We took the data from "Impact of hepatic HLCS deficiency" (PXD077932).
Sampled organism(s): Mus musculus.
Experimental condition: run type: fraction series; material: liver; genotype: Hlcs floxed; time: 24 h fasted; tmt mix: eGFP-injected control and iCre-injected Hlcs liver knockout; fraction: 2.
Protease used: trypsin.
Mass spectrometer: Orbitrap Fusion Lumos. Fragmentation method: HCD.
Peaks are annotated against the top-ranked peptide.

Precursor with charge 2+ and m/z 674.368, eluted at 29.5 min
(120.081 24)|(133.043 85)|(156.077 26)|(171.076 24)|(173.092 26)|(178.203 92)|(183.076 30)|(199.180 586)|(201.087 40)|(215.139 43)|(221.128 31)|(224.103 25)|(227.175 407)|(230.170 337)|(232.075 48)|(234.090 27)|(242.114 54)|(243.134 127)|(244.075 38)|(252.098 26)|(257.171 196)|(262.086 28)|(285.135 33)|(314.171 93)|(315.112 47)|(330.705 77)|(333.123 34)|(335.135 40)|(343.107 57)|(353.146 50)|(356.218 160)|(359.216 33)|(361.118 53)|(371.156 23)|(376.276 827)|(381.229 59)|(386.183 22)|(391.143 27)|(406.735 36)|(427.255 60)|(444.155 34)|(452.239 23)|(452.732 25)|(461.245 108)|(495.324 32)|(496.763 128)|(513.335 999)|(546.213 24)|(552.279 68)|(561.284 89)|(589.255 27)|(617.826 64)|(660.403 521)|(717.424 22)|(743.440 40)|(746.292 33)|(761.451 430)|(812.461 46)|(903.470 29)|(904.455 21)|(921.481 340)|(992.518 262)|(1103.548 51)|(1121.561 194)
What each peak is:
ion	m/z
immonium F	120.081
immonium C(cam)	133.043
EA-CO internal	173.092
EA-H2O internal	183.076
a2+	199.180
EA internal	201.087
LE-CO internal	215.139
b2+	227.175
whole tag	230.170
AC(cam) internal	232.075
C(cam)T-CO internal	234.090
LE internal	243.134
C(cam)T-H2O internal	244.075
C(cam)T internal	262.086
FH internal	285.135
LEA internal	314.171
AC(cam)T-H2O internal	315.112
AC(cam)T internal	333.123
EAC(cam)-H2O internal	343.107
b3+	356.218
EAC(cam) internal	361.118
y1+	376.276
y4++	381.229
TFH internal	386.183
b4+	427.255
y5-H2O++	452.239
y5-NH3++	452.732
y5++	461.245
y2-H2O+	495.324
y6++	496.763
y2+	513.335
C(cam)TFH internal	546.213
y7-H2O++	552.279
y7++	561.284
y8++	617.826
y3+	660.403
y4-H2O+	743.440
y4+	761.451
y5-H2O+	903.470
y5-NH3+	904.455
y5+	921.481
y6+	992.518
y7-H2O+	1103.548
y7+	1121.561
Likeliest peptide: LLEAC(cam)TFHK(tmt)
Confidence: 99%
Also possible: none close
Calculated monoisotopic mass: 1346.7219 Da | Bond coverage: 8 of 8 | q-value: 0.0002 | Observed mass: 1346.721 Da